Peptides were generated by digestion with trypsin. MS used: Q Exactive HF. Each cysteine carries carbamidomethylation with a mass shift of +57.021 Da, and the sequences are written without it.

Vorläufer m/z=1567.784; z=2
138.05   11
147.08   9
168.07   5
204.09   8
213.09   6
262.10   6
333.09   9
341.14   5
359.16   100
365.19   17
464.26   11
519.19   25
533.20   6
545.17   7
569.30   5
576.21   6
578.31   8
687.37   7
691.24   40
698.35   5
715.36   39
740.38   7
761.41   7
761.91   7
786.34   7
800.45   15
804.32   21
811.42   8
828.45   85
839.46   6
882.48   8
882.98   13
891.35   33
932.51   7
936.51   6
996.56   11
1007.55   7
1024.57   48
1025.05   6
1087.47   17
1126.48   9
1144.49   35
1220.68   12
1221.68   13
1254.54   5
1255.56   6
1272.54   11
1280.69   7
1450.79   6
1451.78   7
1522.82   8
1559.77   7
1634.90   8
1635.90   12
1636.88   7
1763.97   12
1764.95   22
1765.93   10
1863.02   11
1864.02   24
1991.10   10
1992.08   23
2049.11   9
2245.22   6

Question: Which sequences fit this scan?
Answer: NIHVNHIPVPVTEALEVQGPVSLN[Deamidated]GCPDQ
Reliability: 0.98

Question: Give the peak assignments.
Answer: 147.08: y_1; 262.10: y_2; 359.16: y_3; 519.19: y_4; 576.21: y_5; 691.24: y_6; 804.32: y_7; 891.35: y_8; 1087.47: y_10; 1144.49: y_11; 365.19: b_3; 464.26: b_4; 578.31: b_5; 715.36: b_6; 828.45: b_7; 1024.57: b_9; 1220.68: b_11; 1450.79: b_13; 761.41: b_14^2; 1634.90: b_15; 882.48: b_16^2; 1863.02: b_17; 1991.10: b_18; 341.14: y_3-18; 1126.48: y_11-18; 1254.54: y_12-18; 698.35: b_6-17; 811.42: b_7-17; 1007.55: b_9-17; 687.37: a_6; 800.45: a_7; 213.09: internal-PD; 333.09: internal-N[Deamidated]GC; 761.91: b_14^2 isotope; 882.98: b_16^2 isotope; 1221.68: b_11 isotope; 1255.56: y_12-18 isotope; 1451.78: b_13 isotope; 1635.90: b_15 isotope; 1864.02: b_17 isotope

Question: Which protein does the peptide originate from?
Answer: Laminin subunit alpha-3 (LAMA3, Q16787), residues 3305 to 3333.

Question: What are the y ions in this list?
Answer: y1, y2, y3, y4, y5, y6, y7, y8, y10 and y11.